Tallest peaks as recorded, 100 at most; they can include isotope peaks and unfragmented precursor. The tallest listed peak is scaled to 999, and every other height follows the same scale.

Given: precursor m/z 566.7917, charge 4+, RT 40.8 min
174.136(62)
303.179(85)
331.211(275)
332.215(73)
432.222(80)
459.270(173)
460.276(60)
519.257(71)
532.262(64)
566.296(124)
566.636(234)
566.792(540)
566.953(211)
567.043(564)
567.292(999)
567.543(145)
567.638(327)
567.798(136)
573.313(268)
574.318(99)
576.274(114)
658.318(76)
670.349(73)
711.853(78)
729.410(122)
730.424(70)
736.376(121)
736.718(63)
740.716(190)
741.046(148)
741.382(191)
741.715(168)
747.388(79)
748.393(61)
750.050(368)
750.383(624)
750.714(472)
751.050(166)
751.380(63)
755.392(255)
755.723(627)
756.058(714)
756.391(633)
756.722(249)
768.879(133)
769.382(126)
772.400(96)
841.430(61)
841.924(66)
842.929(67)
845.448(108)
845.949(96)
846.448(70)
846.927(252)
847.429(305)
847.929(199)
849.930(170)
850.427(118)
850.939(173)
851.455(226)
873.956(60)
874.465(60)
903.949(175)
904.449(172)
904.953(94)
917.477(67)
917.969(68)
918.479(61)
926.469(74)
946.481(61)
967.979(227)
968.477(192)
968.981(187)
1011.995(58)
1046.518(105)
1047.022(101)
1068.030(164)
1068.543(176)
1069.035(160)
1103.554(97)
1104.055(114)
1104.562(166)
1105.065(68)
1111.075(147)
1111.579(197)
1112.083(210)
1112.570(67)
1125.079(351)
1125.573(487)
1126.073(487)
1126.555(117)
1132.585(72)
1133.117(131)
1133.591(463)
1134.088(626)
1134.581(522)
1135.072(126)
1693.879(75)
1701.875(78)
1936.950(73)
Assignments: 174.136 [c1], 303.179 [c2], 331.211 [z3], 332.215 [z3 isotope], 432.222 [c3], 459.270 [z4], 460.276 [z4+H], 519.257 [c4], 566.792 [precursor^4], 567.043 [precursor^4 isotope], 567.292 [precursor^4 2nd isotope], 567.543 [precursor^4 3rd isotope], 573.313 [z5], 574.318 [z5+H], 576.274 [c5], 670.349 [z12^2], 711.853 [c14^2], 729.410 [z6], 730.424 [z6+H], 755.392 [precursor^3], 755.723 [precursor^3 isotope], 756.058 [precursor^3 2nd isotope], 756.391 [precursor^3 3rd isotope], 768.879 [c15^2], 769.382 [c15^2 isotope], 772.400 [c7], 845.448 [z16^2], 845.949 [z16^2 isotope], 846.448 [z16^2 2nd isotope], 846.927 [c16^2], 847.429 [c16^2 isotope], 847.929 [c16^2 2nd isotope], 873.956 [z17^2], 874.465 [z17^2 isotope], 903.949 [c17^2], 904.449 [c17^2 isotope], 904.953 [c17^2 2nd isotope], 917.477 [z18^2], 926.469 [c9], 967.979 [c18^2], 968.477 [c18^2 isotope], 968.981 [c18^2 2nd isotope], 1046.518 [z20^2], 1047.022 [z20^2 isotope], 1068.030 [c20^2]
Peptide candidates:
1) REESGVPGPNSPPTNRNQSIK, probability 99%
Chemical formula: C93H154N32O34
Species: Mus musculus
Neutral mass: 2263.138 Da

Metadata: organism=Mus musculus. Recorded for this sample: run type: fraction series; strain: C57BL/6; material: cerebellum; extract: synaptosome fraction; treatment: DSSO cross-linking; fraction: SCX fraction 19. Peptides were produced with trypsin as the protease. Instrument: LTQ Orbitrap Elite, ETD.